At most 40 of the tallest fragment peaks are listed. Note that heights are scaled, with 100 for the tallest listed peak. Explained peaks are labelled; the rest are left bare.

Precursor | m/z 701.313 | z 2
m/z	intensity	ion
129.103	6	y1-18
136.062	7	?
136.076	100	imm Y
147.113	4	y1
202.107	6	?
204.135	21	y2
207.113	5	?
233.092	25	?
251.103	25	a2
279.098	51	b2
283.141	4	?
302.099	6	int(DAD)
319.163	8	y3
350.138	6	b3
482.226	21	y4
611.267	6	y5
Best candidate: YDADVNLEYN(deam)GK 0.99
PTMs: deamidation on N10
Chemical formula: C61H88N14O24
Bond coverage: 7 of 11
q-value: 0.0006
Order not fixed by the main ion series: Y1-D2, D4-L7

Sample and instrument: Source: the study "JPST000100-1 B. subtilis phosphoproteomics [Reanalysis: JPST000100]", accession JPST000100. The specimen is from Bacillus subtilis. Sample details: extract: phosphopeptide enrichment. Enzymatic digestion was performed using trypsin. Analysis was carried out on TripleTOF 5600.